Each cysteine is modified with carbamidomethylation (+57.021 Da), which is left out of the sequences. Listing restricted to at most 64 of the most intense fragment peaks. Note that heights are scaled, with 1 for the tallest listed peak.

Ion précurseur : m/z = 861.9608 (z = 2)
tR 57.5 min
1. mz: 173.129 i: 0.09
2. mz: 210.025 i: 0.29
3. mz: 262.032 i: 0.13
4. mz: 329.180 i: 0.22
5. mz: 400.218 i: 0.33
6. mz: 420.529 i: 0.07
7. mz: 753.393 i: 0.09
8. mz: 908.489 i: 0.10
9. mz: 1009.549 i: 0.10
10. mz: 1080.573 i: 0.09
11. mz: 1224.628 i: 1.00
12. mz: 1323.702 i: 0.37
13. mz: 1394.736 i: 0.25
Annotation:
- 173.129: a2
- 329.180: b3
- 400.218: b4
- 753.393: y15-NH3++
- 908.489: y8
- 1009.549: y9
- 1080.573: y10
- 1224.628: y12
- 1323.702: y13
- 1394.736: y14
Call: TVQAVGSATYSAQVGKR 90%
PTMs: none; Molecular formula: C73H123N23O25; Calculated monoisotopic mass: 1721.9060 Da; Precursor error: +0.6 ppm; Explained intensity: 84%; Bonds covered: 6 of 16; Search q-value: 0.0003; Neutral mass: 1721.907 Da; Residues whose order the peaks leave open: T1-Q3, G6-S7, Y10-R17

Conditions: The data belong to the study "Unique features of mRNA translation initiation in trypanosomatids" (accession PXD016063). Species listed for the study: Leishmania tarentolae and Trypanosoma cruzi strain CL Brener. Peptides were produced with trypsin as the protease. Recorded on Q Exactive.